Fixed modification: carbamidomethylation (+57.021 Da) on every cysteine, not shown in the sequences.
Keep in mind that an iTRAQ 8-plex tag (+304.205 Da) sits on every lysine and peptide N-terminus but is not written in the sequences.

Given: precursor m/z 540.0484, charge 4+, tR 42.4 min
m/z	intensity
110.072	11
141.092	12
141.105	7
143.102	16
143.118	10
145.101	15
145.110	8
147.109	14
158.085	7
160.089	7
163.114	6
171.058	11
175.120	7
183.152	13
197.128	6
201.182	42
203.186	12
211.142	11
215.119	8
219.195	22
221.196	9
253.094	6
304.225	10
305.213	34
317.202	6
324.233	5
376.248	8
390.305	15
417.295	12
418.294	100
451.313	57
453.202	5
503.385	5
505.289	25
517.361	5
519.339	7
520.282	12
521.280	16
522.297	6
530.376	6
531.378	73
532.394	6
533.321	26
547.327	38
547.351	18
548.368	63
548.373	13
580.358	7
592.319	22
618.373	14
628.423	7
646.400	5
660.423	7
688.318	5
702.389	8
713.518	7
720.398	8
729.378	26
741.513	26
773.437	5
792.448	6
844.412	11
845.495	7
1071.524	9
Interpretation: LELQGIQGAVDHAAAFGR - 0.95
Theoretical neutral mass: 2156.1645 Da; Error: -0.0 ppm; Intensity explained: 27%; Bond coverage: 9 of 17; Source protein: Glyoxalase domain-containing protein 4 (Glod4, Q9CPV4); Location: 184-201; Residues the ladder does not order: E2-L3, Q4-G5, I6-Q7, G8-V10, A14-G17
Fragment matches: 110.07 H immonium, 175.12 y_1, 305.21 whole tag, 390.31 a_1, 418.29 b_1, 519.34 a_2, 521.28 y_5, 592.32 y_6, 660.42 b_3, 729.38 y_7, 844.41 y_8, 845.50 b_5, 1071.52 y_11

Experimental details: Sample organism: Mus musculus. The sample: material: cultured fibroblast cells; time: 24 h treatment; medium: DMEM with 10% fetal bovine serum; mixed in run: normal NIH-3T3 and Ras-transformed NIH-3T3 cells treated with vehicle (DMSO), geldanamycin, PU-H71 or pochoxime A. Digested with trypsin. Mass spectrometer: TripleTOF 5600.